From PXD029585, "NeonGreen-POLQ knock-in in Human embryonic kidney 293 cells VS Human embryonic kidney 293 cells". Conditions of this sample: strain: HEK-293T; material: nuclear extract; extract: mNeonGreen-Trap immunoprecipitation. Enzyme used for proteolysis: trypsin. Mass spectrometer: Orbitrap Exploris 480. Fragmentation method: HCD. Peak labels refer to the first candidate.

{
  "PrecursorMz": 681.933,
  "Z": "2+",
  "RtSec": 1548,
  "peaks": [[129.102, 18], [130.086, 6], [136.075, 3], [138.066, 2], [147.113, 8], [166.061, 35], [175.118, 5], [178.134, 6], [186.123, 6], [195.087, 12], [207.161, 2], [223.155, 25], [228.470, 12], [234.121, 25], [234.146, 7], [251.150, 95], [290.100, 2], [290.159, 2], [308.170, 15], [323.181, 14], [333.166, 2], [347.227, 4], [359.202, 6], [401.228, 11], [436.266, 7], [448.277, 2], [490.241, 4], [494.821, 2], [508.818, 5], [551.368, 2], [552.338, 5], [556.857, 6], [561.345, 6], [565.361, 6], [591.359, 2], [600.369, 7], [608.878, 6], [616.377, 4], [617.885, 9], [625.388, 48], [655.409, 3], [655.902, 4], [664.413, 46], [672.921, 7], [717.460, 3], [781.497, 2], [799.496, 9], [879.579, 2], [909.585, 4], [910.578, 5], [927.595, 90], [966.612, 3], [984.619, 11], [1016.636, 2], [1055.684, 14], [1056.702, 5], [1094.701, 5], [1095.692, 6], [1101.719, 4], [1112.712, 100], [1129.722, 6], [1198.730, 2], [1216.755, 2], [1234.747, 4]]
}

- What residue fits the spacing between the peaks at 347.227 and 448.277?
  The distance between the peaks is 101.050, which fits the residue mass of threonine (T), 101.048.

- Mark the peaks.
  147.113,y1
234.146,y2
347.227,y3
448.277,y4
717.460,y6
927.595,y8
1055.684,y9
1112.712,y10
556.857,y10++
625.388,y11++
251.150,b2
308.170,b3
436.266,b4
1016.636,b9
508.818,b9++
1129.722,b10
565.361,b10++
1216.755,b11
608.878,b11++
129.102,y1-H2O
130.086,y1-NH3
909.585,y8-H2O
910.578,y8-NH3
1094.701,y10-H2O
1095.692,y10-NH3
616.377,y11-H2O++
290.159,b3-H2O
1198.730,b11-H2O
600.369,b11-NH3++
223.155,a2
1101.719,a10
672.921,parent-H2O++
186.123,internal GK
195.087,internal HG
323.181,internal HGK

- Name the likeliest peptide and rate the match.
  LHGKPIRITLSK
Reliability: very strong

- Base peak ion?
  The signal at m/z 1112.712 corresponds to y10, namely the last 10 residues (GKPIRITLSK), charge 1+.

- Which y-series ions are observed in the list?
  y1, y2, y3, y4, y6, y8, y9, y10 and y11.

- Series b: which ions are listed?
  b2, b3, b4, b9, b10 and b11.

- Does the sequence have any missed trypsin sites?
  missed=1; after R7.